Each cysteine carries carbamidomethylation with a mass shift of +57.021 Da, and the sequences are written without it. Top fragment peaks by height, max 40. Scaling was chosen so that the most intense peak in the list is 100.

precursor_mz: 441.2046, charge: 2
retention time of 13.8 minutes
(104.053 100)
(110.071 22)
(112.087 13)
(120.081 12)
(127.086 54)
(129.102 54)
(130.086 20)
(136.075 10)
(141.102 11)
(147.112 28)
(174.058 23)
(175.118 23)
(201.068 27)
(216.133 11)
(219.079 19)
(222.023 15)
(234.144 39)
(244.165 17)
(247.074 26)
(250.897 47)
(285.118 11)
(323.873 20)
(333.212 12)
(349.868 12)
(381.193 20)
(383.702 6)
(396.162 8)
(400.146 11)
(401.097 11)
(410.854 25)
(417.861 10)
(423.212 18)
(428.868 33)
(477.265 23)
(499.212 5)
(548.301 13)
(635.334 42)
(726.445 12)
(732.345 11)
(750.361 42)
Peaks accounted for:
147.112,y_1
234.144,y_2
333.212,y_3
477.265,y_5
548.301,y_6
635.334,y_7
750.361,y_8
247.074,b_2
129.102,y_1-H2O
130.086,y_1-NH3
216.133,y_2-H2O
732.345,y_8-H2O
219.079,a_2
104.053,imm. M
Interpretation: MDSAGSVSK
Match confidence: 0.99
Modifications: none
Calculated mass: 880.3960 Da
Error: -1.6 ppm
Matched intensity: 48%
Bond coverage: 7 of 8
Taxon: Homo sapiens
Neutral mass: 880.395 Da

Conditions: Source species: Homo sapiens. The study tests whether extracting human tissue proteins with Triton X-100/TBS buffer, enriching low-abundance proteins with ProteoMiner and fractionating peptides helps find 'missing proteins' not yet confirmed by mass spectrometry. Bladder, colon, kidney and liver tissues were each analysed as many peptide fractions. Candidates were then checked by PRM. The sample: material: liver tissue; method: LC-MS/MS, Q Exactive HF. How were the ions fragmented? By HCD.